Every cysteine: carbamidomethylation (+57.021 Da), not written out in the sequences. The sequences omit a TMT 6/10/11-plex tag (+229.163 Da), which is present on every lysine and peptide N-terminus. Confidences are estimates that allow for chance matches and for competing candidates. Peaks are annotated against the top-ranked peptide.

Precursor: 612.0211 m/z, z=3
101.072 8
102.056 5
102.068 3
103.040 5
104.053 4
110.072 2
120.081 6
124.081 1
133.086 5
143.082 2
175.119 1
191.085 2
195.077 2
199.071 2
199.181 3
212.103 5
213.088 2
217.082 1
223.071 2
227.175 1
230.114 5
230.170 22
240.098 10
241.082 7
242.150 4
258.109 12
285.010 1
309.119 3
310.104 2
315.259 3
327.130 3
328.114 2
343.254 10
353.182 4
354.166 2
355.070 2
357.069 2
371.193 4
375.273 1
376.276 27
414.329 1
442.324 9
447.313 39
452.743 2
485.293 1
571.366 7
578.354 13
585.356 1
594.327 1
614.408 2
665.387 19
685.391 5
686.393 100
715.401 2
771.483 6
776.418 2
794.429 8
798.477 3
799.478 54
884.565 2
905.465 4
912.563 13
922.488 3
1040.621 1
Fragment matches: b4 686.393; b5 799.478; y2 447.313; y1 376.276; cleaved tag 230.170; y4 665.387; y3 578.354; b6 912.563; internal-QE 258.109; b1 343.254; internal-QE-H2O 240.098; b2 442.324; immonium Q 101.072; y5 794.429; b3 571.366; a5 771.483; internal-QE-CO 230.114; immonium E 102.056; internal-IQ 242.150; internal-IQE 371.193; internal-IQE-H2O 353.182; y6-NH3 905.465; immonium M 104.053; a1 315.259; internal-LI-CO 199.181; y6 922.488; a6 884.565; y5-H2O 776.418; y6-H2O^2+ 452.743; internal-ES-H2O 199.071; a2 414.329; internal-LI 227.175; internal-ES 217.082; b7 1040.621
Proposed peptide: LVEDLIQESMAK - very high
Mods: only the fixed ones | Formula: C75[13C]8H142N16[15N]2O25S | Calculated monoisotopic mass: 1833.0323 Da | Precursor error: +5.0 ppm | Share of listed intensity explained: 84% | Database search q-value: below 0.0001 | Precursor neutral mass: 1833.041 Da | Order not shown by the fragments: none

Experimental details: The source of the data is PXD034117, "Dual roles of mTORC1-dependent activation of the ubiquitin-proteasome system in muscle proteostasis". Species of origin: Mus musculus. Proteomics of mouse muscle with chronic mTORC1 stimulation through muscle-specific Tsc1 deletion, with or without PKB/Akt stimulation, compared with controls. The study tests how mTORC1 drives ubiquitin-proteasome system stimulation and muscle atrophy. Experimental condition: material: skeletal muscle. Enzymatic digestion was performed using trypsin. The mass spectrometer used for acquisition was Q Exactive HF.